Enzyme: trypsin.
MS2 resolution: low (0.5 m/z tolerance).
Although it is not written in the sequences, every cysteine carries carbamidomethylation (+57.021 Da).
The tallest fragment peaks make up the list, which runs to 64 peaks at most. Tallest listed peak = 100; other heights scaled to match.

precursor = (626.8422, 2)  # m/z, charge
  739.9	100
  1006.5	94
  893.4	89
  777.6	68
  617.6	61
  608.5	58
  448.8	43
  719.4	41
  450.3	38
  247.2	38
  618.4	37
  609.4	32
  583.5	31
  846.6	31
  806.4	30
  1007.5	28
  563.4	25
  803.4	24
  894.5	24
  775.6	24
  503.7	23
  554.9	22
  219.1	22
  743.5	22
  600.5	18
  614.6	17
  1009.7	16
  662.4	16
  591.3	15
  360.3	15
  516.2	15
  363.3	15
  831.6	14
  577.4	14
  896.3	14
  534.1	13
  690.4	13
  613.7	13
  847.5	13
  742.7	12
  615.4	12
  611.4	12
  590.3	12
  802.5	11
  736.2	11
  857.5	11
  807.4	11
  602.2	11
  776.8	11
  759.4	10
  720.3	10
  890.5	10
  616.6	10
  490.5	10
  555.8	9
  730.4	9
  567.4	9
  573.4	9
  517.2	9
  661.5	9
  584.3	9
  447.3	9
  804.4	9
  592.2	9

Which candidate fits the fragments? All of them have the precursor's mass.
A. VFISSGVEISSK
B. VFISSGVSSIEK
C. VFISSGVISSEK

Which one? C, VFISSGVISSEK.

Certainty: very strong, 99%
Annotation: {"219.1": "a(2)", "247.2": "b(2)", "360.3": "b(3) or y(7)²⁺", "363.3": "y(3)", "447.3": "b(4) or y(9)²⁺", "450.3": "y(4)", "516.2": "b(5)-H2O", "563.4": "y(5)", "577.4": "y(11)²⁺", "591.3": "b(6)", "617.6": "prec-H2O²⁺", "662.4": "y(6)", "690.4": "b(7)", "719.4": "y(7)", "720.3": "y(7)+i", "803.4": "b(8)", "804.4": "b(8)+i", "806.4": "y(8)", "807.4": "y(8)+i", "890.5": "b(9)", "893.4": "y(9)", "894.5": "y(9)+i", "1006.5": "y(10)", "1007.5": "y(10)+i"}